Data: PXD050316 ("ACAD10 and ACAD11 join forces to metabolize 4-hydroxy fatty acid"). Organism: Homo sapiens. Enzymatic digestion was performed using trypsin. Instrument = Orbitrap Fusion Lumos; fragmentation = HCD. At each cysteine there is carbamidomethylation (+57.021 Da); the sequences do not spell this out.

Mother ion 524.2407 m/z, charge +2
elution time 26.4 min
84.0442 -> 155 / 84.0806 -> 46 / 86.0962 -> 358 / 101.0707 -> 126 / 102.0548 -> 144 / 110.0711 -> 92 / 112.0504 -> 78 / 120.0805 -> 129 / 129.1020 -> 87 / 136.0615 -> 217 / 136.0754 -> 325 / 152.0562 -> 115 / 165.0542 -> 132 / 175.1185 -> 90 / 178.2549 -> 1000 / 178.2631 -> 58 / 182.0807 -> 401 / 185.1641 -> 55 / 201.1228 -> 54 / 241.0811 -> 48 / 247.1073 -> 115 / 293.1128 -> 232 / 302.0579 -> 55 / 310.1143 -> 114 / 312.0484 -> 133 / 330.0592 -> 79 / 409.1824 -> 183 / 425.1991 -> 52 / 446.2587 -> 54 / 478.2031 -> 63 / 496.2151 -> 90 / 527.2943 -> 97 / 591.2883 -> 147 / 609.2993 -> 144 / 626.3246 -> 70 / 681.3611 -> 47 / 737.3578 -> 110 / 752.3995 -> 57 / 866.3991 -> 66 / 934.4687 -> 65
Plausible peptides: {"DGHVSLQEY": "99%"}
Formula: C45H66N12O17; Theoretical neutral mass: 1046.4669 Da; Precursor mass error: -0.0 ppm; Intensity explained: 49%; Bonds covered: 6 of 8; Measured neutral mass: 1046.467 Da; Cleavage: one end was not made by the enzyme
Marked peaks: E-H2O immonium (84.0442), L/I immonium (86.0962), Q immonium (101.0707), E immonium (102.0548), H immonium (110.0711), Y immonium (136.0754), y1 (182.0807), internal-SL (201.1228), y2-H2O (293.1128), b3 (310.1143), b4 (409.1824), b5-H2O (478.2031), b5 (496.2151), b6-H2O (591.2883), b6 (609.2993), b7 (737.3578), b8 (866.3991)